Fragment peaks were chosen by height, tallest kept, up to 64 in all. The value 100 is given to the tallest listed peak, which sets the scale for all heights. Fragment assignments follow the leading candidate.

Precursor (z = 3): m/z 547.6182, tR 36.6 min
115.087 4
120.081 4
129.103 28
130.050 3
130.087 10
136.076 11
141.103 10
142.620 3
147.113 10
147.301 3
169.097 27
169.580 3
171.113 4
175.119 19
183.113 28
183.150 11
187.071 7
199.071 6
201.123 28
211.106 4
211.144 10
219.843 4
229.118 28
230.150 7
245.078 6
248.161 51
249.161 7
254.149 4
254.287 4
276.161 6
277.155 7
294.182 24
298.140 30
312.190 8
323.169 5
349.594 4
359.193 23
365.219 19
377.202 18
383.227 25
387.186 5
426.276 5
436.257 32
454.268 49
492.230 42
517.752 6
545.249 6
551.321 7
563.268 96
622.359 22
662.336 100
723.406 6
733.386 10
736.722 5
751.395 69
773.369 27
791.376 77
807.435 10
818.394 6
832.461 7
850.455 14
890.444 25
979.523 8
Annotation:
  147.113 y1 +K
  248.161 y2 +T
  377.202 y3 +E
  492.230 y4 +D
  563.268 y5 +A
  662.336 y6 +V
  791.376 y7 +E
  890.444 y8 +V
  169.097 b2 +AP
  383.227 b4 +IT
  454.268 b5 +A
  551.321 b6 +P
  622.359 b7 +A
  751.395 b8 +E
  850.455 b9 +V
  979.523 b10 +E
  129.103 y1-H2O
  130.087 y1-NH3
  230.150 y2-H2O
  359.193 y3-H2O
  545.249 y5-H2O
  773.369 y7-H2O
  387.186 y7-H2O++
  365.219 b4-H2O
  436.257 b5-H2O
  733.386 b8-H2O
  832.461 b9-H2O
  141.103 a2
  723.406 a8
  171.113 internal VA
  183.150 internal PI-CO
  187.071 internal AD
  201.123 internal EV-CO
  211.106 internal EV-H2O
  211.144 internal PI
  229.118 internal EV
  245.078 internal DE
  294.182 internal PIT-H2O
  298.140 internal PAE
  312.190 internal PIT
Sequences that fit:
* APITAPAEVEVADETK [99%]
Theoretical neutral mass: 1639.8305 Da
Matched intensity: 86%
Taxon: Homo sapiens
Neutral mass: 1639.833 Da

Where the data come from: Source species: Homo sapiens. The peptide ions were fragmented by HCD.